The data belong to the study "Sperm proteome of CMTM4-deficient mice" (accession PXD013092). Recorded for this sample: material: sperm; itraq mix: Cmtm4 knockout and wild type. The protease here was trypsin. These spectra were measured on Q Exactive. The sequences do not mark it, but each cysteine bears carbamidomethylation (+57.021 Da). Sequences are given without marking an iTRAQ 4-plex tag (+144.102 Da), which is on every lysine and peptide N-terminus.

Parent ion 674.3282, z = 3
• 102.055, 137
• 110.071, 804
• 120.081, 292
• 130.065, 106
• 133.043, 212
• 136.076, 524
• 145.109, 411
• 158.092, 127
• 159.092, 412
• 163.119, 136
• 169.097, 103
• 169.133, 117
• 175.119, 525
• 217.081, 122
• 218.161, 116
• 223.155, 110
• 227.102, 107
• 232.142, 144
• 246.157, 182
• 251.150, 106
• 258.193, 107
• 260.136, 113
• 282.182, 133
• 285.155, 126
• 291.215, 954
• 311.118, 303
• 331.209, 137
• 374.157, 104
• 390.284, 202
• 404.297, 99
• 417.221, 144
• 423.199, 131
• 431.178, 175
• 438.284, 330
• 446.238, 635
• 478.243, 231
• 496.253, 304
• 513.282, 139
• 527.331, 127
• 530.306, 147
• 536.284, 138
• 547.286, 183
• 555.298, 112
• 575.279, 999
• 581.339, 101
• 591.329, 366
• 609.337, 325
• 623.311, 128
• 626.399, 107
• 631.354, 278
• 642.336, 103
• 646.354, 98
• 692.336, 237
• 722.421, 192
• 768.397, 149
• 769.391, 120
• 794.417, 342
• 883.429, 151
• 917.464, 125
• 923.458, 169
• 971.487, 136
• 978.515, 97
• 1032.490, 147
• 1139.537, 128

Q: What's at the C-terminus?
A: R, that is, arginine.

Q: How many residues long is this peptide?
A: 15 amino acid residues.

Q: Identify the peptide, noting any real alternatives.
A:
  TYSILCSEEYTIQNR, 0.99

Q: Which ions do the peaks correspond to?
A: 175.119 -> y1, 136.076 -> Imm-Y, 145.109 -> whole tag, 591.329 -> b4-H2O, 794.417 -> y6, 609.337 -> b4, 496.253 -> b3, 631.354 -> y5, 478.243 -> b3-H2O, 133.043 -> Imm-C(cam), 722.421 -> b5, 246.157 -> b1, 923.458 -> y7, 530.306 -> y4, 417.221 -> y3, 513.282 -> y4-NH3, 102.055 -> Imm-E, 1139.537 -> y9, 158.092 -> y1-NH3, 218.161 -> a1, 581.339 -> a4